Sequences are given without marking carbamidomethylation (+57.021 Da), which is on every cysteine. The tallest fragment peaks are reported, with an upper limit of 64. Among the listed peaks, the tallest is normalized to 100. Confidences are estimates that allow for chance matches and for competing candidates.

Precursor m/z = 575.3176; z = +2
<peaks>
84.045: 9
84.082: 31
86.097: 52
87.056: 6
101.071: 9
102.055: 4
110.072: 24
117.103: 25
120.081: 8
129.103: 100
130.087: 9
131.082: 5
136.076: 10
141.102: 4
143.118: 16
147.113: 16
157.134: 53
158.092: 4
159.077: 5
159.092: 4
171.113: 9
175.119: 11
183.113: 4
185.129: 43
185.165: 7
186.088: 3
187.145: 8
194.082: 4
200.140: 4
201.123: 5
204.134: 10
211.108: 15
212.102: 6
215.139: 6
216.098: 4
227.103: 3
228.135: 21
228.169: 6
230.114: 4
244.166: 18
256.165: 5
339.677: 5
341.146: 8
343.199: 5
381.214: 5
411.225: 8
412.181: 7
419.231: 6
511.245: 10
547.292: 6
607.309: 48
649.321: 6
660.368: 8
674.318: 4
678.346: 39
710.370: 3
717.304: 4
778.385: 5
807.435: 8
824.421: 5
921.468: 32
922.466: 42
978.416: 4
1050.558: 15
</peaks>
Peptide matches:
#1 VKDFLQSQGK - very high
Modified residues: none | Formula: C51H84N14O16 | Calculated monoisotopic mass: 1148.6190 Da | Precursor error: +1.5 ppm | Bond coverage: 8 of 9 | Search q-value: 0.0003 | Organism: Mus musculus | Neutral mass: 1148.621 Da | Order taken from the database: S7-Q8
Annotation: 84.045 is imm Q-NH3; 84.082 is imm K-NH3; 86.097 is imm L/I; 101.071 is imm Q; 120.081 is imm F; 129.103 is y1-H2O; 130.087 is y1-NH3; 147.113 is y1; 204.134 is y2; 228.169 is b2; 343.199 is b3; 419.231 is y4; 547.292 is y5; 660.368 is y6; 807.435 is y7; 922.466 is y8; 1050.558 is y9

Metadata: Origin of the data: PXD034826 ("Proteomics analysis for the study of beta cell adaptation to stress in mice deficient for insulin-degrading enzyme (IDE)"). The sample is from Mus musculus. Sample conditions: strain: NOD; material: pancreatic islets. The peptides come from proteins digested with trypsin. Mass spectrometer used: timsTOF. Fragment m/z values are singly charged equivalents where a charge could be assigned, and as recorded otherwise.